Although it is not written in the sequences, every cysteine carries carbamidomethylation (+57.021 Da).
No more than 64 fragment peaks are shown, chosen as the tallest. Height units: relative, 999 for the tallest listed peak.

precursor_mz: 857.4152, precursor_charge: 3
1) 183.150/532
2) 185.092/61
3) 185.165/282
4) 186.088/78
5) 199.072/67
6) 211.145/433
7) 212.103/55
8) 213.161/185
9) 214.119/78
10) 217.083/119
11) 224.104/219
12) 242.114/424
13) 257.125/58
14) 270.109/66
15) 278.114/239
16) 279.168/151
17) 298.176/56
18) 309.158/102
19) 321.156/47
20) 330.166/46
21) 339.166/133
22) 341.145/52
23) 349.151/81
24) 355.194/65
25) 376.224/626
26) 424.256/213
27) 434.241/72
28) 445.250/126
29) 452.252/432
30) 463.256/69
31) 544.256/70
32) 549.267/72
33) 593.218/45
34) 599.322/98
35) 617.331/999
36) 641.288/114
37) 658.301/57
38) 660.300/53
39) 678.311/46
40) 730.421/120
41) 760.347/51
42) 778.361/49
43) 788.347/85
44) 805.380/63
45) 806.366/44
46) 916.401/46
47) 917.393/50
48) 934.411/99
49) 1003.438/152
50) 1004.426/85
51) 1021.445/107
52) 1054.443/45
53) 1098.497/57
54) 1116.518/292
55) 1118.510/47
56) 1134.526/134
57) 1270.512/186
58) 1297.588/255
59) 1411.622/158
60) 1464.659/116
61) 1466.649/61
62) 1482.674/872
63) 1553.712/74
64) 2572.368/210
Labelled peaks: 183.150 is internal-IP-CO | 185.092 is internal-SP | 185.165 is a2 | 186.088 is internal-NA | 199.072 is internal-SE-H2O | 211.145 is internal-IP | 213.161 is b2 | 214.119 is internal-AAA | 217.083 is internal-SE | 224.104 is internal-PGS-H2O | 242.114 is internal-PGS | 257.125 is internal-NAA | 278.114 is internal-YN | 279.168 is y2 | 298.176 is internal-SPI | 330.166 is internal-LSE | 339.166 is internal-PGSP | 349.151 is internal-YNA | 355.194 is internal-IPGS | 376.224 is y3 | 445.250 is y4-H2O | 452.252 is internal-PGSPI | 463.256 is y4 | 544.256 is b5 | 599.322 is y6-H2O | 617.331 is y6 | 641.288 is b6-NH3 | 658.301 is b6 | 730.421 is y7 | 788.347 is b7-NH3 | 805.380 is b7 | 916.401 is b8-H2O | 917.393 is b8-NH3 | 934.411 is b8 | 1003.438 is b9-H2O | 1004.426 is b9-NH3 | 1021.445 is b9 | 1116.518 is b10-H2O | 1134.526 is b10 | 1297.588 is b11 | 1411.622 is b12 | 1464.659 is b13-H2O | 1482.674 is b13 | 1553.712 is b14
Interpretation: VLSEDNFESLYNAAASEIPGSPIF (0.99)
Mods: none | Formula: C116H172N26O40 | Theoretical neutral mass: 2569.2224 Da | Mass error: +0.5 ppm | Share of listed intensity explained: 85% | Source protein: Biotin carboxylase (SMACR_09567, A0A8S8ZG96) | Position in protein: 257-280 | Neutral mass: 2569.224 Da | Residues the ladder does not order: V1-L2, S3-D5, A15-E17, P19-G20, I23-F24

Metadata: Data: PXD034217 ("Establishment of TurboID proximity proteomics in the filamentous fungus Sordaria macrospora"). This sample is of Sordaria macrospora origin. Mycelium ground in liquid nitrogen, lysed, SDS-denatured; biotinylated proteins enriched on Strep-Tactin Sepharose, short SDS-PAGE, in-gel trypsin digest, C18 StageTips; nanoLC C18 50 cm, Q Exactive HF, HCD, label-free quantification (MaxQuant). Sample conditions: material: mycelium; medium: Sordaria Westergaard's medium with 50 nM biotin and 40 mg/L arginine; time: 4 days growth; treatment: biotin boost 10 µM, 30 min; extract: biotin affinity purification (Strep-Tactin). Digestion enzyme: trypsin. Instrument | Q Exactive HF. Fragment m/z values are singly charged equivalents where a charge could be assigned, and as recorded otherwise.